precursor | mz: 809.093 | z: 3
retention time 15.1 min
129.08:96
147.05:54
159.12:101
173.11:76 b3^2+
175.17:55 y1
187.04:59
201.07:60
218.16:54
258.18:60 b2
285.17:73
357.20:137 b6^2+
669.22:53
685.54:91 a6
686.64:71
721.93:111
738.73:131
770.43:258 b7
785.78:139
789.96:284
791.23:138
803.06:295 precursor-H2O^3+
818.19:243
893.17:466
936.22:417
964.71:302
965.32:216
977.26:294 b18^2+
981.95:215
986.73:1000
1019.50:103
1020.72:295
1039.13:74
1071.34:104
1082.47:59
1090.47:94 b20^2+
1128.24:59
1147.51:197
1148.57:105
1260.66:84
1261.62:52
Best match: TRSVLRGDDVLLPCDQPSNLAR (strong, 90%)
PTMs: none; Molecular formula: C101H173N33O34S; Calculated mass: 2424.2543 Da; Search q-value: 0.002; Protein: Semaphorin-4G (Sema4g, Q9WUH7); Residues: 569-590; Protein's organism: Mus musculus; Precursor neutral mass: 2424.257 Da; Residues whose order the peaks leave open: T1-R2, V4-R6, D8-S18, N19-L20

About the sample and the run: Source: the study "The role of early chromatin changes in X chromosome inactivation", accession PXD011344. Taxonomy: Mus musculus. The study examines the order of chromatin and transcription changes during X chromosome loss of activity, induced by doxycycline-driven Xist expression in female mouse embryonic stem cells. To find HDAC3 interaction partners, anti-FLAG immunoprecipitations from endogenously 3xFLAG-tagged HDAC3 cells were compared with untagged parental cells by label-free mass spectrometry, in five replicates each. Sample details: strain: TX1072 female embryonic stem cell line or derived clone; material: embryonic stem cell nuclear extract; extract: anti-FLAG immunoprecipitation, on-bead digest. Peptides were generated by digestion with trypsin. The fragmentation method was HCD, and the measurements were made on Orbitrap Fusion. Fragments were measured at unit resolution, so match them within 0.5 m/z.